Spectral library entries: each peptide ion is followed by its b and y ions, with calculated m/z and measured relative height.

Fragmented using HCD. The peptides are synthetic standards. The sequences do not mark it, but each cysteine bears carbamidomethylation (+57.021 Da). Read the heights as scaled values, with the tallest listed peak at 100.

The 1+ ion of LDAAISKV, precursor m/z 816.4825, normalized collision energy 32
> 229.118   12 b2
> 246.181   17 y2
> 300.155   61 b3
> 333.213   40 y3
> 371.193   100 b4
> 446.297   13 y4
> 484.277   15 b5
> 517.334   6 y5
> 571.309   6 b6
> 588.372   15 y6
> 699.404   4 b7
> 703.398   2 y7

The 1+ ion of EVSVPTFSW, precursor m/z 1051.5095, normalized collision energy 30
> 205.097   18 y1
> 229.118   10 b2
> 292.129   21 y2
> 316.150   14 b3
> 439.198   18 y3
> 540.245   4 y4
> 637.298   100 y5
> 736.366   4 y6

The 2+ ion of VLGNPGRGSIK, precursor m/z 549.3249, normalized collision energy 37
> 147.113   16 y1
> 213.160   30 b2
> 260.197   2 y2
> 270.181   9 b3
> 357.716   17 y7++
> 384.224   3 b4
> 404.250   3 y4
> 414.738   6 y8++
> 443.249   12 y9++
> 499.791   23 y10++
> 617.373   5 y6
> 714.426   70 y7
> 828.469   9 y8
> 838.453   5 b9
> 885.490   100 y9
> 951.537   4 b10
> 998.574   13 y10

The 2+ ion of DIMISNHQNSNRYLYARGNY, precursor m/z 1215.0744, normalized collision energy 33
> 229.118   100 b2
> 360.159   69 b3
> 473.243   15 b4
> 509.247   13 y4
> 560.275   6 b5
> 580.284   19 y5
> 743.347   23 y6
> 787.362   8 b13++
> 809.890   5 y13++
> 811.377   15 b7
> 843.904   7 b14++
> 856.431   18 y7
> 878.419   13 y14++
> 925.436   7 b15++
> 939.435   12 b8
> 1019.495   20 y8
> 1035.499   5 y17++
> 1039.005   7 b17++
> 1067.516   15 b18++
> 1124.537   9 b19++
> 1157.561   19 y19++

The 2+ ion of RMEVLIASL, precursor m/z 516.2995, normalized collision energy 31
> 132.102   35 y1
> 219.134   68 y2
> 290.171   5 y3
> 315.176   6 b5++
> 417.191   10 b3
> 516.260   24 b4
> 516.339   11 y5
> 629.344   95 b5
> 742.428   100 b6
> 813.465   79 b7
> 900.497   21 b8